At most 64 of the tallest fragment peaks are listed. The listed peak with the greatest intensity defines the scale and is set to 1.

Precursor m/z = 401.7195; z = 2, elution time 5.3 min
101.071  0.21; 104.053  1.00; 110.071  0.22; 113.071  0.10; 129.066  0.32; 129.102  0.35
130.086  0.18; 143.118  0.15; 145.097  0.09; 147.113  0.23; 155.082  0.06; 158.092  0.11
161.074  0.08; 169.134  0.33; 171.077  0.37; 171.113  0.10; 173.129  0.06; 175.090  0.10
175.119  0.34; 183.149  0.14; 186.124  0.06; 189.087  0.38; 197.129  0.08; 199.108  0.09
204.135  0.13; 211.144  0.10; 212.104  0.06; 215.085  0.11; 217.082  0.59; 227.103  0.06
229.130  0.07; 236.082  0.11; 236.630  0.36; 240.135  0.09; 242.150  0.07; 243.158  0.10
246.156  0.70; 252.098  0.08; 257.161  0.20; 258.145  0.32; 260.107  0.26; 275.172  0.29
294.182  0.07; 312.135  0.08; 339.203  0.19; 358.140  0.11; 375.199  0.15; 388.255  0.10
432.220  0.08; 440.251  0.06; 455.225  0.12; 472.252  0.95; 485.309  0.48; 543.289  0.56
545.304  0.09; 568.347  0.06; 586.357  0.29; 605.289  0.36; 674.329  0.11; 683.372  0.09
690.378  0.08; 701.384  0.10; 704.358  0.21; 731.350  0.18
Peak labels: 101.07 imm Q; 129.10 y1-H2O; 130.09 y1-NH3; 147.11 y1; 189.09 a2; 217.08 b2; 243.16 y4^2; 257.16 y2-H2O; 258.15 y2-NH3; 275.17 y2; 339.20 int PIQ; 388.26 y3; 440.25 int TPIQ; 485.31 y4; 568.35 y5-H2O; 586.36 y5; 683.37 y6-H2O; 701.38 y6
Top hit: TDTPIQK
Reliability: confident
Other possibilities: none in contention
Share of listed intensity explained: 32%
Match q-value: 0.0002
Observed mass: 801.424 Da
Stretches of unproven order: none

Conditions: The proteins underwent trypsin digestion. Which fragmentation method? HCD.